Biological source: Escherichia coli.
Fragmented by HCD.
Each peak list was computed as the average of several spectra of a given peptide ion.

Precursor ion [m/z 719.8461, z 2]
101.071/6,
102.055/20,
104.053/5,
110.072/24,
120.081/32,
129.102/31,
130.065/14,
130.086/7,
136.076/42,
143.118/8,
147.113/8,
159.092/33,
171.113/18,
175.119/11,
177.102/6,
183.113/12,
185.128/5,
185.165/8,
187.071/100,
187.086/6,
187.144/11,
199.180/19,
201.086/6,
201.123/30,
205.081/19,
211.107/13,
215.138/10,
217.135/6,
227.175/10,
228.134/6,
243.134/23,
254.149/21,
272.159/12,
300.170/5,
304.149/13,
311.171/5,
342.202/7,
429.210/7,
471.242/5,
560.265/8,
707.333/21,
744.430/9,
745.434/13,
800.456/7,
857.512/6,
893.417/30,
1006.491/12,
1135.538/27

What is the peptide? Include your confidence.
1) KASDSAFWLEVEG: 99%

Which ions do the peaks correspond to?
187.071 = y2-H2O; 159.092 = imm. W; 120.081 = imm. F; 893.417 = b8; 1135.538 = b10; 243.134 = internal LE; 707.333 = b7; 102.055 = imm. E; 205.081 = y2; 304.149 = y3; 1006.491 = b9; 183.113 = b2-NH3; 215.138 = internal LE-CO; 560.265 = b6; 342.202 = internal LEV; 429.210 = internal WLE; 300.170 = internal WL; 471.242 = internal LEVE

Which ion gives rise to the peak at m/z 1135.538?
The annotation at m/z 1135.538 is b10, which stands for the first 10 residues (KASDSAFWLE), charge 1+.

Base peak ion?
The ion at m/z 187.071 is y2-H2O, corresponding to the last 2 residues (EG), charge 1+ after loss of water.

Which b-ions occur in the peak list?
b6, b7, b8, b9 and b10.

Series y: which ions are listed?
y2 and y3.